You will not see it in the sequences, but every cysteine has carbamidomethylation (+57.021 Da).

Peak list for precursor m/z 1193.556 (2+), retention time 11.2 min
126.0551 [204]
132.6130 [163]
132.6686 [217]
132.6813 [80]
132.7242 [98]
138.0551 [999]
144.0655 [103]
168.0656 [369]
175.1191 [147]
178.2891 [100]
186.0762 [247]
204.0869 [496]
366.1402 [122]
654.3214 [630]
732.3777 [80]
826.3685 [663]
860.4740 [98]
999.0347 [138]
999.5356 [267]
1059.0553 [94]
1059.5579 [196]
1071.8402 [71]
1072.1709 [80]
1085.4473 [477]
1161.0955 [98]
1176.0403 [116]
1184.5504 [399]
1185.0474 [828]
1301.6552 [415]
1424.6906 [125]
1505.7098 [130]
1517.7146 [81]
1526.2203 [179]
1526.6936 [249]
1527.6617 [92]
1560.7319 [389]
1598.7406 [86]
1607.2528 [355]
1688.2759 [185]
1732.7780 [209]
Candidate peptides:
#1 GGGLFGSRKPAASDSGN(+0.98)GDTYQSR, 90%
Modified residues: deamidation on N17 | Theoretical neutral mass: 2385.0945 Da | Matched intensity: 43% | Bonds covered: 6 of 23 | Measured neutral mass: 2385.097 Da | Order taken from the database: G1-R8, P10-D14, S15-N17, G18-D19, T20-S23
Assigned peaks:
175.1191,y1+
654.3214,y5+
732.3777,b8+
826.3685,y7+
860.4740,b9+
1085.4473,y10+
1184.5504,precursor-H2O++
1185.0474,precursor-NH3++
1301.6552,b14+
1560.7319,b17+
1732.7780,b19+

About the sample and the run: Derived from Mus musculus. Experimental condition: material: chromatoid body from testis; genotype: control (Smg6 floxed, Ngn3-Cre negative); extract: DDX4 immunoprecipitation (chromatoid body isolation). The protease here was trypsin. Instrument and fragmentation method: LTQ Orbitrap Elite, HCD.